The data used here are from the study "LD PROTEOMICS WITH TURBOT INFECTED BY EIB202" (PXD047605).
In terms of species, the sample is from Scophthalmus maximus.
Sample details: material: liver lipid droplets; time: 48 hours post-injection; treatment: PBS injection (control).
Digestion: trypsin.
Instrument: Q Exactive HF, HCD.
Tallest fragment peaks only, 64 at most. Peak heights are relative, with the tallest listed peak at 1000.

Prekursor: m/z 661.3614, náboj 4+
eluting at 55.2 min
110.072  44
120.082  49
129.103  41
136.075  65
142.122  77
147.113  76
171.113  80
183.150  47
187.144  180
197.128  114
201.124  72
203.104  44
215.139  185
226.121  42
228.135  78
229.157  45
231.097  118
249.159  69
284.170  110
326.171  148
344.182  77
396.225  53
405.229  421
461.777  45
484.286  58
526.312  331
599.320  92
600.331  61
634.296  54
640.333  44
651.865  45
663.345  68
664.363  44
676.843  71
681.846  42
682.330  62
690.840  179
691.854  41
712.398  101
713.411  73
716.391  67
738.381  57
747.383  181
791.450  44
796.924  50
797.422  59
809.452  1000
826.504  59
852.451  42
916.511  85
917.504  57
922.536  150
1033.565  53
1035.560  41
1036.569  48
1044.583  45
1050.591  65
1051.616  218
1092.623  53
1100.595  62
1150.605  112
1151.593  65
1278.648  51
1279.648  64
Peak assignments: 110.07 = Imm-H, 129.10 = y1-H2O, 147.11 = y1, 171.11 = GL internal, 187.14 = a2, 197.13 = b2-H2O, 201.12 = SI internal, 203.10 = TE-CO internal, 215.14 = b2, 228.14 = VQ internal, 231.10 = TE internal, 284.17 = y2, 326.17 = b3-H2O, 344.18 = b3, 396.23 = y7-H2O 2+, 405.23 = y7 2+, 461.78 = y8 2+, 484.29 = y4, 599.32 = y5, 634.30 = b12 2+, 663.35 = PLDSIH internal, 681.85 = b13-H2O 2+, 682.33 = b13-NH3 2+, 690.84 = b13 2+, 712.40 = y6, 738.38 = b14-H2O 2+, 747.38 = b14 2+, 791.45 = y7-H2O, 796.92 = b15 2+, 797.42 = b15 2+ M+1, 809.45 = y7, 917.50 = b17 2+, 922.54 = y8, 1033.57 = y9-NH3, 1050.59 = y9, 1100.60 = y20 2+
Proposed peptides: {"ITEVNENSSVHGLIVQLPLDSIHK": "99%"}
Elemental formula: C116H192N32O38 | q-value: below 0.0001 | Precursor neutral mass: 2641.416 Da